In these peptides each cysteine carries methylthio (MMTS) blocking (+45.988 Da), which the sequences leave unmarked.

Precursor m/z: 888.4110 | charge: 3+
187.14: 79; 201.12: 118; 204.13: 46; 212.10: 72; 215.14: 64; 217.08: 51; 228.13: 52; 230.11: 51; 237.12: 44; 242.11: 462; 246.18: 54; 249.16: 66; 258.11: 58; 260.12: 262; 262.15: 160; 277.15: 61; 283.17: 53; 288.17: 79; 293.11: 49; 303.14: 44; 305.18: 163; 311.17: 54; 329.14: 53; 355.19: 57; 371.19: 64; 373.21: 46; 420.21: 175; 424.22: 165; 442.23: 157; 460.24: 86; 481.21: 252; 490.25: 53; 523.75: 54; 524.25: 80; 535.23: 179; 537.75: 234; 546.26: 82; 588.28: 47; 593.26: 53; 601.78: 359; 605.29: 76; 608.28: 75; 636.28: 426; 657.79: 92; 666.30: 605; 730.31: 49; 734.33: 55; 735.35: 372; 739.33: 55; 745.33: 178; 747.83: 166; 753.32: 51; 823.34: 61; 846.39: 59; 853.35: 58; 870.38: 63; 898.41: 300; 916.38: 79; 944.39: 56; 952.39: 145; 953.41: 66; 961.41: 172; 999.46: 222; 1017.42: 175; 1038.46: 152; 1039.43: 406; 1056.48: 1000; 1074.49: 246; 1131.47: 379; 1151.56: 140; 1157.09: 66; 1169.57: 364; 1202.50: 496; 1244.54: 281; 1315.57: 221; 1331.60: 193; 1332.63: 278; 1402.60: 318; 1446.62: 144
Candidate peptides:
* INNHEHTDLQEYLGTYVTDDTGK [near certain]
Modified residues: none
Elemental formula: C114H171N31O43
Cleavages seen: 18 of 22
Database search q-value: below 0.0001
From protein: Midasin (MDN1, Q12019)
Position in protein: 1107-1129
Protein's organism: Saccharomyces cerevisiae
Residues whose order the peaks leave open: I1-N2, N3-E5, G22-K23
Assigned peaks: 201.12 (VT internal), 204.13 (y(2)), 217.08 (TD internal), 228.13 (b(2)), 230.11 (QE-CO internal), 249.16 (YL-CO internal), 258.11 (QE internal), 277.15 (YL internal), 293.11 (EY internal), 305.18 (y(3)), 371.19 (LQE internal), 420.21 (y(4)), 481.21 (b(8)++), 535.23 (y(5)), 537.75 (b(9)++), 593.26 (b(10)-NH3++), 601.78 (b(10)++), 608.28 (b(5)), 636.28 (y(6)), 657.79 (b(11)-NH3++), 666.30 (b(11)++), 735.35 (y(7)), 745.33 (b(6)), 747.83 (b(12)++), 846.39 (b(7)), 898.41 (y(8)), 944.39 (b(8)-NH3), 961.41 (b(8)), 999.46 (y(9)), 1038.46 (y(10)-H2O), 1056.48 (y(10)), 1074.49 (b(9)), 1151.56 (y(11)-H2O), 1169.57 (y(11)), 1331.60 (b(11)), 1332.63 (y(12))

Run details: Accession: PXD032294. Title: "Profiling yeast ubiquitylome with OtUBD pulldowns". The biological source of the sample is Saccharomyces cerevisiae. Experimental condition: material: whole cell lysate, affinity pulldown eluate; medium: YPD; time: mid-exponential phase. Cleaved with trypsin. Acquired on Q Exactive.